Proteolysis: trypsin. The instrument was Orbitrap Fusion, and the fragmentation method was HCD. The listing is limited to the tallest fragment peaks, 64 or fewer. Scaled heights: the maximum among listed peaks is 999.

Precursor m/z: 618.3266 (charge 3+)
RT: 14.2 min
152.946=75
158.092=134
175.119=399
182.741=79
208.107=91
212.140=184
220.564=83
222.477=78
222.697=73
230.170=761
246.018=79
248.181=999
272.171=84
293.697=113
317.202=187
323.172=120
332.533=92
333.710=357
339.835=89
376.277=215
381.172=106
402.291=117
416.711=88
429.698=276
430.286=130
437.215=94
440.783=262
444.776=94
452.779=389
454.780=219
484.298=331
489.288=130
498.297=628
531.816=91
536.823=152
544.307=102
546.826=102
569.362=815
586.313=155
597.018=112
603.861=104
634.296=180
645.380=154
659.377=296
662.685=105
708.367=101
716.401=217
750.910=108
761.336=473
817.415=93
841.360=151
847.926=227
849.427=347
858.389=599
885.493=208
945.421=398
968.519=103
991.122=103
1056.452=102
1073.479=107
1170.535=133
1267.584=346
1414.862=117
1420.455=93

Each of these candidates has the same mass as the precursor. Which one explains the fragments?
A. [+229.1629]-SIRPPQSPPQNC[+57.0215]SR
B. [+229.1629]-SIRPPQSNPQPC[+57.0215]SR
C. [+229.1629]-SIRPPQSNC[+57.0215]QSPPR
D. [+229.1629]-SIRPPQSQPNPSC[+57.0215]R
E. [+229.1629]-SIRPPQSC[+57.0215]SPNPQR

The answer is A. b and y ions matched in the spectrum: 18 for A, 14 for B, 14 for C, 14 for D and 13 for E.

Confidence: very high
What each peak is: 569.362 b3-17 | 230.170 cleaved tag | 498.297 b7(2+) | 858.389 y7 | 761.336 y6 | 175.119 y1 | 945.421 y8 | 333.710 b4-17(2+) | 1267.584 y11 | 659.377 b10(2+) | 429.698 y7(2+) | 454.780 b6(2+) | 716.401 b11(2+) | 317.202 b1 | 634.296 y11(2+) | 841.360 y7-17 | 158.092 y1-17 | 1170.535 y10 | 430.286 b2 | 489.288 b7-18(2+) | 323.172 int(PPQ) | 402.291 a2 | 293.697 b3(2+) | 1073.479 y9 | 381.172 y6(2+) | 1056.452 y9-17 | 546.826 b8(2+) | 437.215 int(PPQN)